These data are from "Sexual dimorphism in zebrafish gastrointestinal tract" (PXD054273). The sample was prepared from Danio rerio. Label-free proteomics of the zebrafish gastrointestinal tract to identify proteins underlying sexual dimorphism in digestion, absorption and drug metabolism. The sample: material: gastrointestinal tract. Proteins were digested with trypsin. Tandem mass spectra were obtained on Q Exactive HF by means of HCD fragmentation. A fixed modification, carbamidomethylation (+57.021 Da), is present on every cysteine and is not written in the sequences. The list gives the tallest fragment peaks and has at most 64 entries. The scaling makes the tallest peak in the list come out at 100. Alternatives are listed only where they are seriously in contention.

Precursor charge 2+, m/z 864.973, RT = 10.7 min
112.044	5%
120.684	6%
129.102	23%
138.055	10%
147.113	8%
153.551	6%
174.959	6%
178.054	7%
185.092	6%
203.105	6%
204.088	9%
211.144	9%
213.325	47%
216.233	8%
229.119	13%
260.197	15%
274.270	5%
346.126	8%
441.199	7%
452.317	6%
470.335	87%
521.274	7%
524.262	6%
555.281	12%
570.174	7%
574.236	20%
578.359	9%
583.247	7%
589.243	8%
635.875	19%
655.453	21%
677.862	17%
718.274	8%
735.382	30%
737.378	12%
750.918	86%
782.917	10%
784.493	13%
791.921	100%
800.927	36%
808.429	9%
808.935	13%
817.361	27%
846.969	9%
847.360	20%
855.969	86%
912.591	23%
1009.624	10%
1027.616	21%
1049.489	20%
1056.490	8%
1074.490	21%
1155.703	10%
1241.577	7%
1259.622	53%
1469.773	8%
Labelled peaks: y1 +K at 147.113, y2 +L at 260.197, y4 +PL at 470.335, y6 +GK at 655.453, y7 +E at 784.493, y8 +K at 912.591, y9 +D at 1027.616, y10 +K at 1155.703, y10 2+ at 578.359, y11 2+ +D at 635.875, y13 2+ +TE at 750.918, y14 2+ +D at 808.429, b2 +LD at 229.119, b5 +TED at 574.236, b7 +KD at 817.361, b9 +KE at 1074.490, b11 +GK at 1259.622, b13 2+ +PL at 735.382, b14 2+ +L at 791.921, y1-H2O at 129.102, b4-H2O at 441.199, b9-H2O at 1056.490, b14-H2O 2+ at 782.917, prec-H2O 2+ at 855.969, internal PL at 211.144, internal DTE at 346.126, y14 2+ isotope at 808.935
Proposed sequence: LDTEDKDKEGKPLLK - confident, 99%
Theoretical neutral mass: 1727.9305 Da
Matched intensity: 70%
Cleavages seen: 11 of 14
Source protein: Elongation factor 2b (eef2b, Q6P3J5)
Protein positions: 323-337
Species: Danio rerio
Observed mass: 1727.931 Da
Stretches of unproven order: T3-E4, G10-K11, P12-L13